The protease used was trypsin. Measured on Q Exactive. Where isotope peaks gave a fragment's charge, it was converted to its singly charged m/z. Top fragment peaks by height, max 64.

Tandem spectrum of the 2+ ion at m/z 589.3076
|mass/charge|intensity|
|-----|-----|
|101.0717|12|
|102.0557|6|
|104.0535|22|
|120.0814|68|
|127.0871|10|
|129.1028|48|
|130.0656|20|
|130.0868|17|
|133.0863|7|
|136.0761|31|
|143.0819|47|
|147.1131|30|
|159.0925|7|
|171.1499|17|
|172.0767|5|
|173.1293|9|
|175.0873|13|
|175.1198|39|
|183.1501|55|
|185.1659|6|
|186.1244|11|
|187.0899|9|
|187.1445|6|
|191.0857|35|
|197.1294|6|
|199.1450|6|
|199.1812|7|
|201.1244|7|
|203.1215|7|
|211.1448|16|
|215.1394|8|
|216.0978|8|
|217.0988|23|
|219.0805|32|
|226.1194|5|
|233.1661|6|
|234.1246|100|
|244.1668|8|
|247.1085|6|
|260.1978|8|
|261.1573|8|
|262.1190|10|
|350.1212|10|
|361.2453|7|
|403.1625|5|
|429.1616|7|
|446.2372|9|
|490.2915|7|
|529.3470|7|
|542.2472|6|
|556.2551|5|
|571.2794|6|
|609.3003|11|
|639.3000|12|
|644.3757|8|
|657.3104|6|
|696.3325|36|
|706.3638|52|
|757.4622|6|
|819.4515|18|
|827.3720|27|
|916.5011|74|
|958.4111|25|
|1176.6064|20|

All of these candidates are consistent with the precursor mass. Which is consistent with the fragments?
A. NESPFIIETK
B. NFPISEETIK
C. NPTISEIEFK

Answer: B

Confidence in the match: 99%
Assigned peaks: 102.0557 -> immonium E | 120.0814 -> immonium F | 129.1028 -> y1-H2O+ | 130.0868 -> y1-NH3+ | 147.1131 -> y1+ | 234.1246 -> a2+ | 260.1978 -> y2+ | 262.1190 -> b2+ | 361.2453 -> y3+ | 490.2915 -> y4+ | 657.3104 -> internal PISEET | 706.3638 -> y6+ | 819.4515 -> y7+ | 916.5011 -> y8+